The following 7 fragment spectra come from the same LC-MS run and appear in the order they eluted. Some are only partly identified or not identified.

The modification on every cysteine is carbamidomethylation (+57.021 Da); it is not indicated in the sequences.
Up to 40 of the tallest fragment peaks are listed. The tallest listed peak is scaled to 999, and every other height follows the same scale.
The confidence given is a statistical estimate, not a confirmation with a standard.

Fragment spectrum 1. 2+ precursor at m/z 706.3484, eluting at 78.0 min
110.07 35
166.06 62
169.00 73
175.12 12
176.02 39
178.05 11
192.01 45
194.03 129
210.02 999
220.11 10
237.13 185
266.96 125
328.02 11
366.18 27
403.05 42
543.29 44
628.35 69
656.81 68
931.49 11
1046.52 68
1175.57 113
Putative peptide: VHEN(deam)SFLQPSPR
Estimated probability: 85%
Also possible: something else (15%)
Mods: deamidation on N4
Residues whose order the peaks leave open: S5-P11
Fragment assignments: 237.13 b2, 1175.57 y10, 1046.52 y9, 656.81 y11(2+), 110.07 H immonium, 366.18 b3, 175.12 y1, 931.49 y8

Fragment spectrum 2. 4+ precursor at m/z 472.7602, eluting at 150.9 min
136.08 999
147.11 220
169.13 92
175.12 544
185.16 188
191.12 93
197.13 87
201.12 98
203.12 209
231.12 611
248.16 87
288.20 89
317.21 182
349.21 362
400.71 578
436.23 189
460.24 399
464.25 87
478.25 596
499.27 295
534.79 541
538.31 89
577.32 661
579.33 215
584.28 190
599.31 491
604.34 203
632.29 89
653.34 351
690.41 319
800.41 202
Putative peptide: KRPQWVMAAELVETTK selected as M+1
Estimated probability: 99%
Mods: none
Residues whose order the peaks leave open: K1-A8
Fragment assignments: 577.32 y5, 231.12 y4-NH3(2+), 478.25 y4, 534.79 b9(2+), 599.31 b10(2+), 460.24 y4-H2O, 349.21 y3, 690.41 y6, 499.27 b8(2+), 147.11 y1, 248.16 y2

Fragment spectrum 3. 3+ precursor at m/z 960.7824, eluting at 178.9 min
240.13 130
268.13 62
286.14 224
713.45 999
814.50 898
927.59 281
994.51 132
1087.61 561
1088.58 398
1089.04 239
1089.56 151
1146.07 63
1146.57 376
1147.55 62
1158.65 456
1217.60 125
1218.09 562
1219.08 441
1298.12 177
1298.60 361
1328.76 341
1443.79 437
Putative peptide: EGVCGSDGMNMNGKN(deam)GLACITPLSAVVK
Estimated probability: 70%
Also possible: EGVCGSDGMNMN(deam)GKNGLACITPLSAVVK (15%); something else (15%)
Fragment assignments (first sequence): 713.45 y7, 814.50 y8, 1218.09 y24(2+), 1087.61 y10, 1158.65 y11, 1443.79 y14, 1328.76 y13, 927.59 y9, 286.14 b3, 1298.12 y25(2+), 994.51 y19(2+), 1146.07 y22(2+), 268.13 b3-H2O

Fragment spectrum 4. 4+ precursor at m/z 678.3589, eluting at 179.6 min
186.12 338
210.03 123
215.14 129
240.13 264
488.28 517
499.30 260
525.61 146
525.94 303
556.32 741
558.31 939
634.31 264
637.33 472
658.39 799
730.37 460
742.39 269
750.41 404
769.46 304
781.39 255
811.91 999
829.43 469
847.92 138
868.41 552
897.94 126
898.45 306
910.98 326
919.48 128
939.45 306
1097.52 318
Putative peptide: EKLLSEITTAYTEKEDQAGLEALR selected as M+2
Estimated probability: 60%
Also possible: something else (40%)
Fragment assignments: 811.91 y14(2+), 658.39 y6, 488.28 y4, 730.37 y13(2+), 939.45 y17-H2O(2+), 240.13 b2-H2O, 897.94 y16(2+)

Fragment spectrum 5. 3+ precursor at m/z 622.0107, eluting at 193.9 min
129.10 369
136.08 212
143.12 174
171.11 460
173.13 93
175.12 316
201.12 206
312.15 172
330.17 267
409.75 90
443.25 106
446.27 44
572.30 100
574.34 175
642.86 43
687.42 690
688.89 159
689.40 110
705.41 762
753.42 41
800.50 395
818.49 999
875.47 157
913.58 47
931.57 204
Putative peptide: LGSTQSMNLILGMTLKR selected as M+1
Estimated probability: 90%
Mods: none
Residues whose order the peaks leave open: S3-Q5, S6-L9, G12-K16
Fragment assignments: 818.49 y7, 705.41 y6, 171.11 b2, 175.12 y1, 931.57 y8, 143.12 a2, 688.89 y12(2+), 875.47 y16(2+), 409.75 y7(2+)

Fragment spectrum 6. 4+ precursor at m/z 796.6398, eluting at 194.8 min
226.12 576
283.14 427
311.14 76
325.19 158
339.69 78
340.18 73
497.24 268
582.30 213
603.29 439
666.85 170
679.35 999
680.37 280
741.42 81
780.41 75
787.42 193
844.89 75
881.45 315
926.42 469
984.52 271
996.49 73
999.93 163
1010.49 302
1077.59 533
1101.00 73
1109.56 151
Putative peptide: FYQASTSEMFGKVQEIPQVETTPFYPR selected as M+3
Estimated probability: 85%
Also possible: something else (15%)
Mods: none
Residues whose order the peaks leave open: F1-Y2, Q3-Q18, F24-R27
Fragment assignments: 679.35 y5, 226.12 int(PQ), 283.14 a2, 881.45 y7, 1010.49 y8, 582.30 y4, 325.19 int(PQV), 1109.56 y9, 311.14 b2, 340.18 y5(2+)

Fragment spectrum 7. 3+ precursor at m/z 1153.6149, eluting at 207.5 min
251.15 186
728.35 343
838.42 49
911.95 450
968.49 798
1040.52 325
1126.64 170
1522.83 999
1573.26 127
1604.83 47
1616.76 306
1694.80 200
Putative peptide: HLGTVGGRFDPQGPAGQFIPGLEPLEGEIVIEK selected as M+1
Estimated probability: 60%
Also possible: something else (40%)
Fragment assignments: 1522.83 y14, 968.49 b19(2+), 911.95 b18(2+), 1040.52 b10, 251.15 b2, 1126.64 y10, 838.42 b17(2+)

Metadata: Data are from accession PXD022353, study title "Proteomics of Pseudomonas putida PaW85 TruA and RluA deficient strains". The sample comes from Pseudomonas putida KT2440. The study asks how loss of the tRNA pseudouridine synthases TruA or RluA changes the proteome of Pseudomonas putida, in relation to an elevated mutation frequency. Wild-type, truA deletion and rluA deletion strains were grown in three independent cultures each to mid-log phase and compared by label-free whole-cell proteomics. The protein sample was treated with trypsin for digestion. Instrument | LTQ Orbitrap XL.